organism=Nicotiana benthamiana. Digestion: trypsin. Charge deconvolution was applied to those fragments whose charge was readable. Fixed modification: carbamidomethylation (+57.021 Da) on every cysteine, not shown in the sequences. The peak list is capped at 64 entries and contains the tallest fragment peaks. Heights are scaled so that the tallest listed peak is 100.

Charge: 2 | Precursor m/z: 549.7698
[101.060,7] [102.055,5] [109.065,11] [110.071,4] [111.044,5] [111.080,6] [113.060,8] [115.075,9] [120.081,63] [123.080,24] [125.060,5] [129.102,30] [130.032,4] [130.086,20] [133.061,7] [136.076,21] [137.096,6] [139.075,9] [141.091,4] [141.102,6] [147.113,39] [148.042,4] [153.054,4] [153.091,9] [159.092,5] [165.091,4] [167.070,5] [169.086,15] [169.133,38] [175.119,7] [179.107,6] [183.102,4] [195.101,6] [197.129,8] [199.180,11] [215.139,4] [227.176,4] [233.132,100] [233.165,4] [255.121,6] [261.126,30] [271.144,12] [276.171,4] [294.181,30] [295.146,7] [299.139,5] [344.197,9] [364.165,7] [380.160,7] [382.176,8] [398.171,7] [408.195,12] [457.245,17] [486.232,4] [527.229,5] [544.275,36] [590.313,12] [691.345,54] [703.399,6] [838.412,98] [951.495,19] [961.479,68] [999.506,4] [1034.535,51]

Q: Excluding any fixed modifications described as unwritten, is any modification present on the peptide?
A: Yes, this peptide has oxidation on M1.

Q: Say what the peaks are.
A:
y(1) +K	147.11
y(2) +F	294.18
y(3) +Y	457.25
y(4) +S	544.28
y(5) +F	691.35
y(6) +F	838.41
y(7) +L	951.50
b(2) +M[Oxidation]L	261.13
b(3) +F	408.20
y(1)-H2O	129.10
y(1)-NH3	130.09
y(2)-H2O	276.17
b(2)-CH4SO	197.13
b(3)-CH4SO	344.20
a(2)	233.13
int. FF	295.15
int. FFS-H2O	364.17
int. FSY-H2O	380.16
int. FFS	382.18
int. FSY	398.17
imm F	120.08
imm Y	136.08

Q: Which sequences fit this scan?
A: M[Oxidation]LFFSYFK
Reliability: 99%
Alternatives: none close

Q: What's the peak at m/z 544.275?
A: The annotation at m/z 544.275 is y(4), which stands for the last 4 residues (SYFK), charge 1+.

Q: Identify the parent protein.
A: Sm-like protein LSM2 (LOC104245865, A0A1U7Y9S9, Nicotiana sylvestris), residues 1 to 8 (other genes whose proteins hold it: 3).

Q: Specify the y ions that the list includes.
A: y1, y2, y3, y4, y5, y6 and y7.